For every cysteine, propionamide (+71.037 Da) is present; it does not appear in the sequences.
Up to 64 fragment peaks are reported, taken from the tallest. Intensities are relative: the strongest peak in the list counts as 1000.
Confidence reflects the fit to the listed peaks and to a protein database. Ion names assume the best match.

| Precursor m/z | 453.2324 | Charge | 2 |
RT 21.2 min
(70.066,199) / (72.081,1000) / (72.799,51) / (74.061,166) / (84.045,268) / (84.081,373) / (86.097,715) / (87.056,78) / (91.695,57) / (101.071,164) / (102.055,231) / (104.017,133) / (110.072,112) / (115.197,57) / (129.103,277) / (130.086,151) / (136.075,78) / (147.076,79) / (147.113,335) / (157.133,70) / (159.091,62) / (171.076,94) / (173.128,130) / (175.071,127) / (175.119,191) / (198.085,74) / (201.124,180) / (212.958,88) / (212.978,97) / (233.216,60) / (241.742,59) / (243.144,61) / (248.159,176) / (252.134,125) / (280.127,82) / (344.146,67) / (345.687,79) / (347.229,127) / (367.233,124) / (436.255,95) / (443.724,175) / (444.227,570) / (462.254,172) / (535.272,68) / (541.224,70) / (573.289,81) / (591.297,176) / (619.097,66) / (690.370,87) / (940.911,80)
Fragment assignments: 147.11 is y1 +K; 248.16 is y2 +T; 347.23 is y3 +V; 462.25 is y4 +D; 591.30 is y5 +E; 690.37 is y6 +V; 345.69 is y6^2; 129.10 is y1-18; 130.09 is y1-17; 573.29 is y5-18; 198.09 is b2-18; 541.22 is b5-18; 101.07 is a1; 444.23 is precursor-18^2; 344.15 is internal VED; 72.08 is immonium V; 74.06 is immonium T; 84.05 is immonium E-18; 84.08 is immonium K-17; 102.06 is immonium E
Peptide call: QSVEDVTK
ID confidence: very strong, 99%
Alternative assignments: none found
Modifications: none | Calculated mass: 904.4502 Da | Backbone bonds with an ion: 6 of 7 | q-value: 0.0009 | Protein: Trafficking protein particle complex subunit 8 (TRAPPC8, A0A3Q1N5L8) | Organism: Bos taurus | Stretches of unproven order: Q1-S2

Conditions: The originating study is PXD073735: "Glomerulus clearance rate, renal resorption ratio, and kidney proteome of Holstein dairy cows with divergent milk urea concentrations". Organism of origin: Bos taurus. Recorded for this sample: strain: German Holstein; material: kidney cortex and medulla; medium: total mixed ration, 15% crude protein. The digestion used trypsin. Analysis was carried out on Q Exactive HF.